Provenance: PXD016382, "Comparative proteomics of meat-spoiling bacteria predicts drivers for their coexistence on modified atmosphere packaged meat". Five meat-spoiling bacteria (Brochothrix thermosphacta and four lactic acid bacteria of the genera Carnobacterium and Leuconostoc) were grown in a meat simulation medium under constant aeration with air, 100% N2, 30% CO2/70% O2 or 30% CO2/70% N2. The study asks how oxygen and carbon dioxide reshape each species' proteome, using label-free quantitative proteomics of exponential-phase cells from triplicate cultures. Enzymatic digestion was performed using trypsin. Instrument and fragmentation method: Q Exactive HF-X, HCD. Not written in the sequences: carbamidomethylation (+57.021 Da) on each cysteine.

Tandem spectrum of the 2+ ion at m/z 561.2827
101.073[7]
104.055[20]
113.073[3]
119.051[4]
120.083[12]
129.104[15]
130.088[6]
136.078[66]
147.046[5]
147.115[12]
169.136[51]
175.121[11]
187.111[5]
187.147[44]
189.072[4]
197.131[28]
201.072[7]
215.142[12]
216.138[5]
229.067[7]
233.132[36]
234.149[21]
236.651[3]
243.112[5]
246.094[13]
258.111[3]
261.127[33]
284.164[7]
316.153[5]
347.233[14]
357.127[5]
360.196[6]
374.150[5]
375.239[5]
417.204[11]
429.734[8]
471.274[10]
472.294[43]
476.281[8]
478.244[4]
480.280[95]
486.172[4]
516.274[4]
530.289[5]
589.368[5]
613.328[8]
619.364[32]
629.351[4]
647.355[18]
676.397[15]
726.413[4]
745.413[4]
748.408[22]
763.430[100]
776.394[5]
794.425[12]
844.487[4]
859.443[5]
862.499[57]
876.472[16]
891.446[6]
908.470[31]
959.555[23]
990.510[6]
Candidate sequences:
#1 MNQEFPSIR (firm, 99%)
Mass error: +15.4 ppm
Bond coverage: 7 of 8
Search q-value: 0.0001
Species: Carnobacterium divergens
Peak assignments:
101.073[7] immonium Q
104.055[20] immonium M
113.073[3] ?
119.051[4] ?
120.083[12] immonium F
129.104[15] ?
130.088[6] ?
136.078[66] ?
147.046[5] ?
147.115[12] ?
169.136[51] ?
175.121[11] y1
187.111[5] ?
187.147[44] ?
189.072[4] ?
197.131[28] ?
201.072[7] ?
215.142[12] ?
216.138[5] ?
229.067[7] b2-17
233.132[36] ?
234.149[21] ?
236.651[3] y4^2
243.112[5] ?
246.094[13] b2
258.111[3] ?
261.127[33] ?
284.164[7] ?
316.153[5] ?
347.233[14] ?
357.127[5] b3-17
360.196[6] ?
374.150[5] b3
375.239[5] y3
417.204[11] ?
429.734[8] y7-18^2
471.274[10] ?
472.294[43] y4
476.281[8] ?
478.244[4] ?
480.280[95] ?
486.172[4] b4-17
516.274[4] ?
530.289[5] ?
589.368[5] ?
613.328[8] ?
619.364[32] y5
629.351[4] ?
647.355[18] ?
676.397[15] ?
726.413[4] ?
745.413[4] ?
748.408[22] y6
763.430[100] ?
776.394[5] ?
794.425[12] ?
844.487[4] ?
859.443[5] y7-17
862.499[57] ?
876.472[16] y7
891.446[6] ?
908.470[31] ?
959.555[23] ?
990.510[6] y8
Likely also present: YPVSSLEISK/2 at m/z 561.81, with 147.115 is y1, 234.149 is y2, 261.127 is b2, 347.233 is y3, 360.196 is b3, 476.281 is y4, 676.397 is y6, 763.430 is y7, 776.394 is b7, 862.499 is y8, 959.555 is y9